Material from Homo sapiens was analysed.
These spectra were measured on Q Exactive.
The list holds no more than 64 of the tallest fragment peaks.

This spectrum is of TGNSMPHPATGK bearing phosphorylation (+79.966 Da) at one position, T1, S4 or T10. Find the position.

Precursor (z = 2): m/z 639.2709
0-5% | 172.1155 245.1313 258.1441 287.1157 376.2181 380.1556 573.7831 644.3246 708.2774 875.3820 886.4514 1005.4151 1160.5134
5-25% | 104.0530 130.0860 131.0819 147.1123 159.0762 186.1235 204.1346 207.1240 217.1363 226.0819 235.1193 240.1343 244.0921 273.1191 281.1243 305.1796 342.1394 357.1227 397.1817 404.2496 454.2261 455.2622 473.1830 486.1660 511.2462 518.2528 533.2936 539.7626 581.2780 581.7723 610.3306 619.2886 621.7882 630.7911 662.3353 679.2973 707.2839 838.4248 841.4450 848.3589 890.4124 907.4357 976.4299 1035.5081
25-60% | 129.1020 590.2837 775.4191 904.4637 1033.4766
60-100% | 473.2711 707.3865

The site is S4: TGNS[Phospho]MPHPATGK. The observation of b2 at 159.0762, b3 at 273.1191 and y9 at 1005.4151 is consistent with S4 and inconsistent with T1. There is a fit between y3 at 305.1796, y5 at 473.2711 and y7 at 707.3865 and S4, and none between y3 at 305.1796, y5 at 473.2711 and y7 at 707.3865 and T10.

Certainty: confident
Ions assigned:
imm M	104.0530
y1-H2O	129.1020
y1-NH3	130.0860
a2	131.0819
y1	147.1123
b2	159.0762
y2-H2O	186.1235
y2	204.1346
int PH-CO	207.1240
int PH	235.1193
b3	273.1191
y3	305.1796
b4-H3PO4	342.1394
y4	376.2181
y9-H3PO4^2+	454.2261
y5-H2O	455.2622
b5-H3PO4	473.1830
y5	473.2711
y10-H3PO4^2+	511.2462
y11-H3PO4^2+	539.7626
prec-H3PO4^2+	590.2837
y6	610.3306
b7-H3PO4	707.2839
y7	707.3865
b7-H3PO4 M+1	708.2774
y8	838.4248
b9-H3PO4	875.3820
y9-H3PO4	907.4357
b10-H3PO4	976.4299
y9	1005.4151